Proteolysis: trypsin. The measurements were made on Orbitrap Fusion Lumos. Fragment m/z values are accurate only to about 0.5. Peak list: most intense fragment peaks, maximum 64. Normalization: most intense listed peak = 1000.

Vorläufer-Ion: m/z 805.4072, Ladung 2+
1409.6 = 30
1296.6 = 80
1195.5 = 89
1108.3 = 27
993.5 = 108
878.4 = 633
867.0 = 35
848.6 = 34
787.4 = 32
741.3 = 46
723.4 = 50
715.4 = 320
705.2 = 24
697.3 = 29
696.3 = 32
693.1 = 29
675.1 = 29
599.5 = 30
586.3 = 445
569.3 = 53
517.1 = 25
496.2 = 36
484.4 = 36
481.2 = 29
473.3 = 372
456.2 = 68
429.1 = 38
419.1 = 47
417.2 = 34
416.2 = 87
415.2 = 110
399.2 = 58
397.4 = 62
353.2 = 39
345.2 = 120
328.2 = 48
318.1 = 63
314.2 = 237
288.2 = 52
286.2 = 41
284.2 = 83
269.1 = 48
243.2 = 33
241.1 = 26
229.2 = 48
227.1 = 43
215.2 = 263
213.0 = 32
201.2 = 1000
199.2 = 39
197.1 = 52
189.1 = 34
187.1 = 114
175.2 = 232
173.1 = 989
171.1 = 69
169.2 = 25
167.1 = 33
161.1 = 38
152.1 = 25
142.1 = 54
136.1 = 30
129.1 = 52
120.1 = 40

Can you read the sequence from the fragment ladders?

Precursor m/z = 805.4072, charge = 2+, neutral mass = 1608.800 Da.

The y series is read from the C-terminus and starts from water plus a proton (19.018):
y1 175.2: +156.2 = R
y2 288.2: +113.0 = L/I
y3 345.2: +57.0 = G
y4 416.2: +71.0 = A
y5 473.3: +57.1 = G
y6 586.3: +113.0 = L/I
y7 715.4: +129.1 = E
y8 878.4: +163.0 = Y
y9 993.5: +115.1 = D
y11 1195.5: +202.0 = a gap that fits A + M, or D + S, or T + T (order open)
y12 1296.6: +101.1 = T
y13 1409.6: +113.0 = L/I
The last y ion falls 200.2 short of MH+, which corresponds to a gap that fits A + E, or L/I + S, or T + V (order open)

The b series is read from the N-terminus and starts from a proton (1.007):
b2 201.2: +200.2 = a gap that fits A + E, or L/I + S, or T + V (order open)
b3 314.2: +113.0 = L/I
b4 415.2: +101.0 = T

What the steps support is <200.2>LT<202.0>DYELGAGLR; they leave the rest open. L is written for L/I.

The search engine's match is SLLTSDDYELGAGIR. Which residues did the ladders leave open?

- SL: calculated 200.116, observed 200.2
- SD: calculated 202.059, observed 202.0
Whole peptide: calculated 1608.800 Da, measured 1608.800.

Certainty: confident
Matched peaks:
136.1 → imm(Y)
173.1 → a2+
175.2 → y1+
201.2 → b2+
286.2 → a3+
288.2 → y2+
314.2 → b3+
328.2 → y3-NH3+
345.2 → y3+
399.2 → y4-NH3+
415.2 → b4+
416.2 → y4+
417.2 → y4+ isotope
456.2 → y5-NH3+
473.3 → y5+
484.4 → b5-H2O+
569.3 → y6-NH3+
586.3 → y6+
715.4 → y7+
878.4 → y8+
993.5 → y9+
1195.5 → y11+
1296.6 → y12+
1409.6 → y13+